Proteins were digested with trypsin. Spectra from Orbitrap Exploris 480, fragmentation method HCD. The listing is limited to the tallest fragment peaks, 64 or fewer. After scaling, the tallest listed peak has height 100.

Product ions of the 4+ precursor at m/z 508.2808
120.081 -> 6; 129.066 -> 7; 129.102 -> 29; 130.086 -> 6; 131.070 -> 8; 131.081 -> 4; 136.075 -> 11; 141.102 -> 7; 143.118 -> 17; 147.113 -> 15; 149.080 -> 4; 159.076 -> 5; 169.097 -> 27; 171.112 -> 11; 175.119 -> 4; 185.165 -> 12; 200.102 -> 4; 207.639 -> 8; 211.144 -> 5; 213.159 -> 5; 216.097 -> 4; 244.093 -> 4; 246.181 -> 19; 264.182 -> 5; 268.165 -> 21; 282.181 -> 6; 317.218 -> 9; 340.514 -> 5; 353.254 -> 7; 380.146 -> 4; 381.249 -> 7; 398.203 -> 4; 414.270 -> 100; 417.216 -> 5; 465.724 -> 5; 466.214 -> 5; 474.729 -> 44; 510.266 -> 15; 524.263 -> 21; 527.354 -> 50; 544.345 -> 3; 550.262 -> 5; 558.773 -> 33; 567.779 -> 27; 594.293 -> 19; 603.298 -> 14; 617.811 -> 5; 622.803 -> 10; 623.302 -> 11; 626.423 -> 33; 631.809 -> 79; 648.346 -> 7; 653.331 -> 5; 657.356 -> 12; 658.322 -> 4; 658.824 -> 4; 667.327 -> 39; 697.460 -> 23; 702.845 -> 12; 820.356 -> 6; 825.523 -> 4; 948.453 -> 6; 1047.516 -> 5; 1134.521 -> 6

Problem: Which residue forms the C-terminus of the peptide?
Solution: Lysine (K).

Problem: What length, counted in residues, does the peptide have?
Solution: A total of 21 residues.

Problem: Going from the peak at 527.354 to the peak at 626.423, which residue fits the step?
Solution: Taking the difference yields 99.069, in agreement with valine (V), residue mass 99.068.

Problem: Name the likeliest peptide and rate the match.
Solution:
* KPGDLHGQDVSAGAAVLPAVK - high

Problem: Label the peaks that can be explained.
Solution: 129.066 int. AG; 129.102 y_1-H2O; 130.086 y_1-NH3; 131.081 int. SA-CO; 141.102 int. PA-CO; 143.118 int. AV-CO; 147.113 y_1; 159.076 int. SA; 169.097 int. PA; 171.112 int. AV; 185.165 int. VL-CO; 200.102 int. AGA; 207.639 y_4 2+; 211.144 int. LP; 213.159 int. VL; 216.097 int. SAG; 244.093 int. QD; 246.181 y_2; 264.182 y_5 2+; 268.165 int. PAV; 282.181 int. LPA; 317.218 y_3; 381.249 int. AVLP; 398.203 b_4; 414.270 y_4; 417.216 b_8 2+; 465.724 b_9-H2O 2+; 466.214 b_9-NH3 2+; 474.729 b_9 2+; 524.263 b_10 2+; 527.354 y_5; 558.773 b_11-H2O 2+; 567.779 b_11 2+; 594.293 b_12-H2O 2+; 603.298 b_12 2+; 622.803 b_13-H2O 2+; 623.302 b_13-NH3 2+; 626.423 y_6; 631.809 b_13 2+; 648.346 b_6; 658.322 b_14-H2O 2+; 658.824 b_14-H2O 2+ isotope; 667.327 b_14 2+; 697.460 y_7; 702.845 b_15 2+; 825.523 y_9; 948.453 b_9; 1047.516 b_10

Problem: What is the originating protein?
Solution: Uncharacterized protein (MARPO_0077s0049, A0A2R6WLK2), residues 1086 to 1106.